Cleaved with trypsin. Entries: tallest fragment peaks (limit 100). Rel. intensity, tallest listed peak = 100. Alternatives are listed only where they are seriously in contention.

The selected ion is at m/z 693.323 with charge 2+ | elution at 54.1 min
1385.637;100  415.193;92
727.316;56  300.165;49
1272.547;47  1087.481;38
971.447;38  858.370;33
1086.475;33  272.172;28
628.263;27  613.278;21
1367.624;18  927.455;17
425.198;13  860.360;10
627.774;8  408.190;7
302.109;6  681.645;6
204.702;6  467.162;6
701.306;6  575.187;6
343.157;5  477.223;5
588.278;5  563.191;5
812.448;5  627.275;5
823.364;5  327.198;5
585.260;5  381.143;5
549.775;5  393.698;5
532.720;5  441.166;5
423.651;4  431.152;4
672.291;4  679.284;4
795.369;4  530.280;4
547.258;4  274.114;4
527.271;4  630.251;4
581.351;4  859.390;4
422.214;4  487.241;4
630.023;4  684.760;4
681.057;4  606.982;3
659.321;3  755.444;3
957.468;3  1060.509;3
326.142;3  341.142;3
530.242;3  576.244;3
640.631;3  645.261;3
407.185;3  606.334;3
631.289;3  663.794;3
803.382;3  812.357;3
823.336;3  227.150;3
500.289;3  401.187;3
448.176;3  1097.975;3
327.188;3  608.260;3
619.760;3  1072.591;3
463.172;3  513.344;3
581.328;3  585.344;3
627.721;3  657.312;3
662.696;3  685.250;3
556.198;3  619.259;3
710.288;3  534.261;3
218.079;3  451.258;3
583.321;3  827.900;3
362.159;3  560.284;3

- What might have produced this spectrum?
  IWDLMNTSYDK (prob. 99%)

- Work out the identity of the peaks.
  * 1385.64 = prec
* 415.19 = b3
* 727.32 = y6
* 300.17 = b2
* 1272.55 = y10
* 1087.48 = y9 M+1
* 971.45 = y8
* 858.37 = y7
* 1086.48 = y9
* 272.17 = a2
* 628.26 = y10-NH3^2
* 613.28 = y5
* 425.20 = y3
* 627.77 = y10-H2O^2
* 302.11 = internal WD
* 477.22 = y8-H2O^2
* 274.11 = internal WD-CO
* 659.32 = b5
* 407.19 = y3-H2O
* 710.29 = y6-NH3